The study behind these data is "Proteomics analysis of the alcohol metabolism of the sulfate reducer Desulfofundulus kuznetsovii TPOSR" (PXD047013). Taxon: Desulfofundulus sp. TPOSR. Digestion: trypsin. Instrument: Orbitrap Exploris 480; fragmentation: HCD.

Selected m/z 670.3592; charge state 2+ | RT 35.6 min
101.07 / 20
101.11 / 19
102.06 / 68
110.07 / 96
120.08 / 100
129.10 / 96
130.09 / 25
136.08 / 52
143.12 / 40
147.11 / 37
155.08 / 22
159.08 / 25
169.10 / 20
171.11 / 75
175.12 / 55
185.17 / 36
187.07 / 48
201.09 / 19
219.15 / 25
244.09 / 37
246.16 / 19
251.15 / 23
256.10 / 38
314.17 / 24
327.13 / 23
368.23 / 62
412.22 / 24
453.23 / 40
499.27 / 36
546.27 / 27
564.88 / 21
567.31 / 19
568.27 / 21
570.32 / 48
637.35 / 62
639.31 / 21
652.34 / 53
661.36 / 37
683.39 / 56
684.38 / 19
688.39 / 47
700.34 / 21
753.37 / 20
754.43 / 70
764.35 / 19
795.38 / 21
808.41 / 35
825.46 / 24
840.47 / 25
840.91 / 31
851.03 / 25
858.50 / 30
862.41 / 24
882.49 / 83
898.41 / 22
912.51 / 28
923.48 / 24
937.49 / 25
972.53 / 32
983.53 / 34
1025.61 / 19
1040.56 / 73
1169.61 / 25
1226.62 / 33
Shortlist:
#1 LGEGTGAALAMHLV: 99%
Mods: none
Formula: C58H98N16O18S
Precursor error: +5.4 ppm
Explained intensity: 41%
Observed mass: 1338.704 Da
Specificity: one end was not made by the enzyme
Annotated peaks:
101.07 / 20 = unassigned
101.11 / 19 = unassigned
102.06 / 68 = imm. E
110.07 / 96 = imm. H
120.08 / 100 = unassigned
129.10 / 96 = unassigned
130.09 / 25 = unassigned
136.08 / 52 = unassigned
143.12 / 40 = a2
147.11 / 37 = unassigned
155.08 / 22 = unassigned
159.08 / 25 = unassigned
169.10 / 20 = unassigned
171.11 / 75 = b2
175.12 / 55 = unassigned
185.17 / 36 = unassigned
187.07 / 48 = unassigned
201.09 / 19 = unassigned
219.15 / 25 = unassigned
244.09 / 37 = internal GEG
246.16 / 19 = unassigned
251.15 / 23 = unassigned
256.10 / 38 = unassigned
314.17 / 24 = unassigned
327.13 / 23 = unassigned
368.23 / 62 = y3
412.22 / 24 = unassigned
453.23 / 40 = unassigned
499.27 / 36 = y4
546.27 / 27 = b12-H2O^2
564.88 / 21 = unassigned
567.31 / 19 = unassigned
568.27 / 21 = b7-H2O
570.32 / 48 = y5
637.35 / 62 = unassigned
639.31 / 21 = b8-H2O
652.34 / 53 = unassigned
661.36 / 37 = prec-H2O^2
683.39 / 56 = y6
684.38 / 19 = unassigned
688.39 / 47 = unassigned
700.34 / 21 = unassigned
753.37 / 20 = unassigned
754.43 / 70 = y7
764.35 / 19 = unassigned
795.38 / 21 = unassigned
808.41 / 35 = unassigned
825.46 / 24 = y8
840.47 / 25 = unassigned
840.91 / 31 = unassigned
851.03 / 25 = unassigned
858.50 / 30 = unassigned
862.41 / 24 = unassigned
882.49 / 83 = y9
898.41 / 22 = unassigned
912.51 / 28 = unassigned
923.48 / 24 = unassigned
937.49 / 25 = unassigned
972.53 / 32 = unassigned
983.53 / 34 = y10
1025.61 / 19 = unassigned
1040.56 / 73 = y11
1169.61 / 25 = y12
1226.62 / 33 = y13